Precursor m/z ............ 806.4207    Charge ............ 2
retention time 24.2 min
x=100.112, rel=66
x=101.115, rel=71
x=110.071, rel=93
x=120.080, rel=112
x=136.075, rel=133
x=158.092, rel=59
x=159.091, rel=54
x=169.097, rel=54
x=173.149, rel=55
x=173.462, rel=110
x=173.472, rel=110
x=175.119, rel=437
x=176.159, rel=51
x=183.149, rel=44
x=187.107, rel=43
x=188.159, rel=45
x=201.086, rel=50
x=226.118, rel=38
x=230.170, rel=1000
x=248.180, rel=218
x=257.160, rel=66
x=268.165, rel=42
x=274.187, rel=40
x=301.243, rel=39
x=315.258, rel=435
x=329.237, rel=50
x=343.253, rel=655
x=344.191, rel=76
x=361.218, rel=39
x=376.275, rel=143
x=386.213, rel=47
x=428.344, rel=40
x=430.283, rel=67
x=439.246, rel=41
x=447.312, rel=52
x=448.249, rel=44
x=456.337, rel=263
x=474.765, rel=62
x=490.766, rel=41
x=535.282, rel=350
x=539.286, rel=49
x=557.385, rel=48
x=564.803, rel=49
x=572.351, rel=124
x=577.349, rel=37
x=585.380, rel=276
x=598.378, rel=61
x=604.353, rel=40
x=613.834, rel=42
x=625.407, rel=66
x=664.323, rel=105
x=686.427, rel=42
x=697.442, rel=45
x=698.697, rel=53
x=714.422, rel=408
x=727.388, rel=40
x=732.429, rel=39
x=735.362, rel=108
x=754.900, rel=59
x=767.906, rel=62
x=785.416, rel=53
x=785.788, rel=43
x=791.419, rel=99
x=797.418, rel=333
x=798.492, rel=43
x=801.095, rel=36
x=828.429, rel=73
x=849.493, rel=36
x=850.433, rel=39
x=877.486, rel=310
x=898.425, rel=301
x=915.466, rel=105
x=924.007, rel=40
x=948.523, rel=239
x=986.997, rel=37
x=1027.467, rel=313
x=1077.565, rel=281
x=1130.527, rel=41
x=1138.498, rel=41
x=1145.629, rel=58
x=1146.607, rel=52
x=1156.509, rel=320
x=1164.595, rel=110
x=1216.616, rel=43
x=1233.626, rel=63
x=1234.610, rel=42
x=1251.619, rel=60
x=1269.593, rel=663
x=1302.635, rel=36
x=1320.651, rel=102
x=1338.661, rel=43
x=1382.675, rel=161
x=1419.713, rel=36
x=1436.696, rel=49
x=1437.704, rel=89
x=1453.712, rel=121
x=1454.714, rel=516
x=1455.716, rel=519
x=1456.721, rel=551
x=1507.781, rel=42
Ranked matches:
- [TMT6plex]-ILEEYAESSSVR (confidence 99%)
Modified residues: a TMT 6/10/11-plex tag on the N-terminus; Calculated mass: 1610.8355 Da; Precursor mass error: -5.3 ppm; Intensity explained: 60%; Protein: Altered inheritance of mitochondria protein 41 (AIM41, G0S860); Order not shown by the fragments: none
Annotation:
- 136.075: imm. Y
- 158.092: y1-17
- 169.097: int(SV-18)
- 175.119: y1
- 187.107: int(SV)
- 201.086: int(AE)
- 230.170: tag ion
- 257.160: y2-17
- 274.187: y2
- 315.258: a1
- 343.253: b1
- 344.191: y3-17
- 361.218: y3
- 428.344: a2
- 448.249: y4
- 456.337: b2
- 535.282: y5
- 557.385: a3
- 585.380: b3
- 664.323: y6
- 686.427: a4
- 714.422: b4
- 735.362: y7
- 797.418: precursor-18(2+)
- 849.493: a5
- 877.486: b5
- 898.425: y8
- 948.523: b6
- 1027.467: y9
- 1077.565: b7
- 1138.498: y10-18
- 1156.509: y10
- 1164.595: b8
- 1233.626: b9-18
- 1251.619: b9
- 1269.593: y11
- 1320.651: b10-18
- 1338.661: b10
- 1419.713: b11-18

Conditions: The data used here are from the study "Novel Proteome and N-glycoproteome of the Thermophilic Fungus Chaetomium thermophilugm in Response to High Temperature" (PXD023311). Source organism: Thermochaetoides thermophila. Experimental condition: strain: CGMCC 3.17990; material: mycelium; medium: CCM medium; time: 3 days growth; temperature: 30, 50 and 55 °C mixed in one TMT set; fraction: 6. Protease used: trypsin. The instrument was Q Exactive Plus, and the fragmentation method was HCD.